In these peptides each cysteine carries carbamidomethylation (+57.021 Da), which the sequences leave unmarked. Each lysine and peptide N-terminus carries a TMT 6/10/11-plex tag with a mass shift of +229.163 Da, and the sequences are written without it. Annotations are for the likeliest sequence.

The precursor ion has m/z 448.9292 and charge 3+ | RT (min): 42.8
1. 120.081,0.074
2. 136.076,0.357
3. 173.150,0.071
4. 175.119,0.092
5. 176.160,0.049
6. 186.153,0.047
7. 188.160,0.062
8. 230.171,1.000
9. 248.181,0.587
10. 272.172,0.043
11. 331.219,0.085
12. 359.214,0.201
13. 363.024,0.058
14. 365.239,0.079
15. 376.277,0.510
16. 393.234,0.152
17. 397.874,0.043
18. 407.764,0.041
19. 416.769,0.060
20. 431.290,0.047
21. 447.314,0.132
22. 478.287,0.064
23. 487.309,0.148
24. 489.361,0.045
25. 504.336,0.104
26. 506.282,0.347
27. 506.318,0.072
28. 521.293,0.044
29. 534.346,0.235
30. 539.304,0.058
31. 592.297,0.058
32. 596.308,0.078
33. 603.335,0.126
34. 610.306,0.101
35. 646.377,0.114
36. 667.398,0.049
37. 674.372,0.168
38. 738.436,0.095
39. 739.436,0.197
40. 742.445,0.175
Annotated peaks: imm. F 120.081, tag ion 230.171, a1 331.219, b1 359.214, y1 376.277, y2 447.314, a2 478.287, b2 506.282, y3 534.346, b3 603.335, a4 646.377, b4 674.372, y5 742.445
Matches:
* EFPAHSAK (confident, 99%)
PTMs: only the fixed ones
Chemical formula: C56[13C]8H99N13[15N]2O16
Precursor error: +4.0 ppm
Matched intensity: 53%
Bond coverage: 7 of 7
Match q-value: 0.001
Protein's organism: Mus musculus
Precursor neutral mass: 1343.766 Da

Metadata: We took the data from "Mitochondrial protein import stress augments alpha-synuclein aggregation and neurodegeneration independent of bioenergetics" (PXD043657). The analysed material came from Mus musculus. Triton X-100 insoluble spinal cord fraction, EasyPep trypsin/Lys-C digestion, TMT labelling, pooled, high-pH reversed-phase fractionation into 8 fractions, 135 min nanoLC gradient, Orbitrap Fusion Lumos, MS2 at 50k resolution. Sample details: material: spinal cord, Triton X-100 insoluble fraction; extract: 0.5% Triton X-100 insoluble fraction. The protein sample was treated with trypsin for digestion. Spectra were acquired on Orbitrap Fusion Lumos.